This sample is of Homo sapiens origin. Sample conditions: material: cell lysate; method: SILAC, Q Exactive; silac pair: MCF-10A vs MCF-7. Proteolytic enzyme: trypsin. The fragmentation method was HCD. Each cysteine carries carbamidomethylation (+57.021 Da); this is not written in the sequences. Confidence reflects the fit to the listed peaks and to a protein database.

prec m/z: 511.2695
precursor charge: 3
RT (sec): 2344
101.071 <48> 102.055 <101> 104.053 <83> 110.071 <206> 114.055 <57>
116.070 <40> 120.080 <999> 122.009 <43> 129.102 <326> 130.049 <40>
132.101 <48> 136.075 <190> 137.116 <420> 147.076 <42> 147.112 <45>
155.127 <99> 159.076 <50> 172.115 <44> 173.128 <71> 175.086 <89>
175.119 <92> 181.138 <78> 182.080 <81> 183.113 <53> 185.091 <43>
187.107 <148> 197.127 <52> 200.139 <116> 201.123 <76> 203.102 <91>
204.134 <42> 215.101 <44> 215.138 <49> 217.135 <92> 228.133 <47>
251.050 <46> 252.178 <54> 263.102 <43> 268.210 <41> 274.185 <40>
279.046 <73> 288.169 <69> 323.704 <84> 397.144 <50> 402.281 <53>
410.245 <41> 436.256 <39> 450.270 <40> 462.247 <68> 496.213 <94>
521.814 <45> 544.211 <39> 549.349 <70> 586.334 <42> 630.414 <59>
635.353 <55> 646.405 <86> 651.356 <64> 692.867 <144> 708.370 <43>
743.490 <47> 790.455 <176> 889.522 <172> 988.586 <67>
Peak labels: 175.12 y1+; 274.19 y2+; 402.28 y3+; 549.35 y4+; 646.41 y5+; 323.70 y5++; 790.46 y7+; 889.52 y8+; 988.59 y9+; 635.35 y12++; 692.87 y13++; 462.25 y13+++; 263.10 b2+; 544.21 b5+; 436.26 y8-H2O++; 397.14 int. N(+0.98)GSH; 110.07 imm(H); 120.08 imm(F)
Candidates, best first:
1. FN(+0.98)GSHVVGSPFKVR (0.99)
Modifications: deamidation on N2
Theoretical neutral mass: 1530.7943 Da
Intensity explained: 41%
Bond coverage: 10 of 13
From protein: Filamin-B (FLNB, O75369)
Order taken from the database: G3-H5, G8-S9